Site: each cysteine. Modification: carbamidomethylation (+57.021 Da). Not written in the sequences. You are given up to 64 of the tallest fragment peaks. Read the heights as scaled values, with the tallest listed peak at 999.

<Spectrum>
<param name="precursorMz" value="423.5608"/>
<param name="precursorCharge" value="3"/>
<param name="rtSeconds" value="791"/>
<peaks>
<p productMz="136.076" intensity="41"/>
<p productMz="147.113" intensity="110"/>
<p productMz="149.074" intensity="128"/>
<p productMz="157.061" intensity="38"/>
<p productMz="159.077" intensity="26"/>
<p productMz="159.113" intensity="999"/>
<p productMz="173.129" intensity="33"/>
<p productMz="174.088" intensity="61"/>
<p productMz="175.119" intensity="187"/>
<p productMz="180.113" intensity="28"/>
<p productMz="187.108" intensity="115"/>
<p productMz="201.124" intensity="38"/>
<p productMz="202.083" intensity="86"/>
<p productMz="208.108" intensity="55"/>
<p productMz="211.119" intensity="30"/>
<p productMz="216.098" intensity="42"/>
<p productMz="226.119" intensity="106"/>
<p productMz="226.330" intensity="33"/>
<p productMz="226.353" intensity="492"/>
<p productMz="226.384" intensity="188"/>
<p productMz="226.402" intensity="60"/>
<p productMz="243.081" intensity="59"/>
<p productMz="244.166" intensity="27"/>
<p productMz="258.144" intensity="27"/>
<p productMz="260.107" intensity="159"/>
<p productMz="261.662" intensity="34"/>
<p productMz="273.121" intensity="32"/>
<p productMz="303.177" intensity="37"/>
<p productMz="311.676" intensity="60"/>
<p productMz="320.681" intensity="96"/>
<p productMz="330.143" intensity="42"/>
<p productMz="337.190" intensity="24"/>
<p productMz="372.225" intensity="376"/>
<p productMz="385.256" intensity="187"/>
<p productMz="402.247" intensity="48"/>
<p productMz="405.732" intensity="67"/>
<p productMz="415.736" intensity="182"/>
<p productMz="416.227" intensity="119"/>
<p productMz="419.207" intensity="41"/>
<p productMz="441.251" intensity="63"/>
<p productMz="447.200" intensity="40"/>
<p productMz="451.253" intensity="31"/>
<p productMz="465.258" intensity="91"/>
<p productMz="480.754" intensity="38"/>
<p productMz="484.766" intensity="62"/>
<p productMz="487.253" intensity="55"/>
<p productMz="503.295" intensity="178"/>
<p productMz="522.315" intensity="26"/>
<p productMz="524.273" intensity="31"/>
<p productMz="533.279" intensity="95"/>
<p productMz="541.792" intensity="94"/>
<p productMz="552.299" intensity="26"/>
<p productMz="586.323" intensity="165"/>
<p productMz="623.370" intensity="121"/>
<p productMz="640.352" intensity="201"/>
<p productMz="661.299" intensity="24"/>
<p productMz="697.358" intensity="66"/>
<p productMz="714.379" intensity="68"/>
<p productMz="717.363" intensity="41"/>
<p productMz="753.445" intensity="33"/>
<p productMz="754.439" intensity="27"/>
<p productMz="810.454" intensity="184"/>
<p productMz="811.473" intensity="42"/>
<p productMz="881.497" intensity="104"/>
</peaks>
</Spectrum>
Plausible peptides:
1. SVNSAGLHTVQR (prob. 99%)
Mods: none
Molecular formula: C52H89N19O18
Theoretical neutral mass: 1267.6633 Da
Backbone bonds with an ion: 10 of 11
Protein: Partitioning defective 3 homolog (PARD3, Q8TEW0)
Position in protein: 393-404
Organism: Homo sapiens
Measured neutral mass: 1267.661 Da
What each peak is: 159.077 (internal SA); 159.113 (a2); 173.129 (internal TV-28); 174.088 (internal NS-28); 175.119 (y1); 187.108 (b2); 201.124 (internal TV); 202.083 (internal NS); 216.098 (internal SAG); 273.121 (internal NSA); 303.177 (y2); 311.676 (y5-18^2); 320.681 (y5^2); 330.143 (internal NSAG); 402.247 (y3); 405.732 (y7^2); 441.251 (y8^2); 484.766 (y9^2); 503.295 (y4); 533.279 (y10-17^2); 541.792 (y10^2); 640.352 (y5); 753.445 (y6); 810.454 (y7); 881.497 (y8)
Probably mixed in: MQVDPQK [z=2] - 147.113 (y1); 260.107 (b2); 372.225 (y3); 487.253 (y4); 586.323 (y5); 714.379 (y6)

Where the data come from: The biological source of the sample is Homo sapiens. The digesting enzyme was trypsin. Spectra were recorded on Orbitrap Exploris 480 using HCD fragmentation.